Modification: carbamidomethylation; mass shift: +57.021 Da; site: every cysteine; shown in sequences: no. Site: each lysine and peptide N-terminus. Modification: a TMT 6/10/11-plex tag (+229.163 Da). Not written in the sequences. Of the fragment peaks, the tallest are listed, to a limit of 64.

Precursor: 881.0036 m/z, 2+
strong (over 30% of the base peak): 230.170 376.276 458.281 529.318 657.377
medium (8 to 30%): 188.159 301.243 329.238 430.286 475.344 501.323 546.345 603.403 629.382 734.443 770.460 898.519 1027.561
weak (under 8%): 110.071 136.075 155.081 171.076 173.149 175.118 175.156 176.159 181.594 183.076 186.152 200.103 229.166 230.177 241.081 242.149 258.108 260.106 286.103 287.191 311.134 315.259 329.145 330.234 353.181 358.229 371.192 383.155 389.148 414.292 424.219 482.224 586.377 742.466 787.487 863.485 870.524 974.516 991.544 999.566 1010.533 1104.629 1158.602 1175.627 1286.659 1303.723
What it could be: {"VEAQLQEMQVK": "99%"}
Monoisotopic mass: 1759.9908 Da; Matched intensity: 85%; Bond coverage: 10 of 10; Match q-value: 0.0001
Peak identities: 376.28 [y1], 475.34 [y2], 603.40 [y3], 734.44 [y4], 863.49 [y5], 991.54 [y6], 1104.63 [y7], 1303.72 [y9], 329.24 [b1], 458.28 [b2], 529.32 [b3], 657.38 [b4], 770.46 [b5], 898.52 [b6], 1027.56 [b7], 1158.60 [b8], 1286.66 [b9], 586.38 [y3-NH3], 974.52 [y6-NH3], 1010.53 [b7-NH3], 301.24 [a1], 430.29 [a2], 501.32 [a3], 629.38 [a4], 742.47 [a5], 870.52 [a6], 999.57 [a7], 200.10 [internal-AQ], 242.15 [internal-QL], 258.11 [internal-QE], 260.11 [internal-MQ], 311.13 [internal-EAQ-H2O], 329.15 [internal-EAQ], 353.18 [internal-LQE-H2O], 371.19 [internal-LQE], 389.15 [internal-QEM], 230.17 [cleaved tag]

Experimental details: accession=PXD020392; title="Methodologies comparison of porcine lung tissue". The sample analysed here came from Sus scrofa domesticus. Recorded for this sample: material: lung tissue; tmt mix: control and hydrogen sulfide inhalation lung samples; fraction: fraction 4. The proteins had been digested by trypsin. How were the spectra acquired? On Orbitrap Fusion Lumos, using HCD.